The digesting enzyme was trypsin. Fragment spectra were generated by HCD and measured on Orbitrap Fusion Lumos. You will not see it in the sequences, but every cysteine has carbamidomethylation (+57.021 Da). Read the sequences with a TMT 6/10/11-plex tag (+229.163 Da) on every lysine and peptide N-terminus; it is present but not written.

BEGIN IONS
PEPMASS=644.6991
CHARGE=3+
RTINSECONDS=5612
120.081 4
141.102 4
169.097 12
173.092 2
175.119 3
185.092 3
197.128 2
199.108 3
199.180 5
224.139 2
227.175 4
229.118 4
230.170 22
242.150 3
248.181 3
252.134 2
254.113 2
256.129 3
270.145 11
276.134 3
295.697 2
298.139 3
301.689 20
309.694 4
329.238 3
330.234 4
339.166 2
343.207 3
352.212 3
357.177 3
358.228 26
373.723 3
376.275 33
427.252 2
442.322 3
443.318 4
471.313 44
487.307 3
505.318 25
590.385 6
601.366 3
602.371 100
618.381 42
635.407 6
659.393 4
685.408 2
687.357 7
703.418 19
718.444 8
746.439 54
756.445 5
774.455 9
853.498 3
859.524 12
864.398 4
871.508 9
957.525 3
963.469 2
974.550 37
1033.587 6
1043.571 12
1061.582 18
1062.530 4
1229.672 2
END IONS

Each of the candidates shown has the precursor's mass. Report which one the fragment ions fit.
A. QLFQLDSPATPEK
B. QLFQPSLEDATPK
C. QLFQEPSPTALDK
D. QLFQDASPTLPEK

A, namely QLFQLDSPATPEK. b and y ions that find a matching peak: 16 for A, 5 for B, 5 for C and 8 for D.

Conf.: high
Explained peaks:
y1: 376.275
y2: 505.318
y3: 602.371
y3²⁺: 301.689
y4: 703.418
y4²⁺: 352.212
y5: 774.455
y6: 871.508
b1: 358.228
b2: 471.313
b3: 618.381
b4: 746.439
b5: 859.524
b6: 974.550
b7: 1061.582
b9: 1229.672
y2-H2O: 487.307
y4-H2O: 685.408
y4-H2O²⁺: 343.207
y5-H2O: 756.445
y6-H2O: 853.498
y6-H2O²⁺: 427.252
b6-NH3: 957.525
b7-H2O: 1043.571
a1: 330.234
a2: 443.318
a3: 590.385
a4: 718.444
a7: 1033.587
int. PA-CO: 141.102
int. PA: 169.097
int. AT: 173.092
int. SP: 185.092
int. TP: 199.108
int. LD: 229.118
int. QL: 242.150
int. PAT-H2O: 252.134
int. SPA: 256.129
int. PAT: 270.145
int. FQ: 276.134
int. QLD: 357.177
immonium F: 120.081
tag ion: 230.170